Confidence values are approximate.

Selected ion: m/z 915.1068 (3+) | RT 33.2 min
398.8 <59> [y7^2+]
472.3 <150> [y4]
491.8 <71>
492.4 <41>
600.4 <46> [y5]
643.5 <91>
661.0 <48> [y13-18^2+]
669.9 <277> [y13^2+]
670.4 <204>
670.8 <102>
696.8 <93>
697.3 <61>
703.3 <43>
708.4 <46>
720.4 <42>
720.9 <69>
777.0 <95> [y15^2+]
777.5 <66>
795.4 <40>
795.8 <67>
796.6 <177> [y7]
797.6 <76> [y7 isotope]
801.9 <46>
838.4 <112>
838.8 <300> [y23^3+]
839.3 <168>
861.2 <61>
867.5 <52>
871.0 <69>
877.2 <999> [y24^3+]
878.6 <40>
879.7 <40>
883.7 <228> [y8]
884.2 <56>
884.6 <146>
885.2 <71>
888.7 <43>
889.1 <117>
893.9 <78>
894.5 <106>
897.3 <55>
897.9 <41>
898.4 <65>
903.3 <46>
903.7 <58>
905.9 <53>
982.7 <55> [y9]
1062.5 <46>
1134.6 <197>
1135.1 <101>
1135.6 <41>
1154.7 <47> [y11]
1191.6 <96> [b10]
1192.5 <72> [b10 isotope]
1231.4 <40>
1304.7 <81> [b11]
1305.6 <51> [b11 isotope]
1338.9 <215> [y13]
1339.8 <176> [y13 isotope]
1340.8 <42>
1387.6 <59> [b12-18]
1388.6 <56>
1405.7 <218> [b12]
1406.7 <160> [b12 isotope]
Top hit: DN[Deamidated]EEREQSSDLTPSGDVSPVKPLSR, 75%; DNEEREQ[Deamidated]SSDLTPSGDVSPVKPLSR, 10%; another sequence or form, 15%
Same sequence; the site is what is uncertain.
Protein match: Microprocessor complex subunit DGCR8 (DGCR8, Q8WYQ5)
Measured neutral mass: 2742.299 Da

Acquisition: Biological source: Homo sapiens. The sample: material: DGCR8 protein gel band; genotype: control; extract: in-gel tryptic digest. Enzyme: trypsin. MS2 spectra: CID, acquired on Orbitrap Fusion. Fragment masses are of low resolution, good to about 0.5 m/z.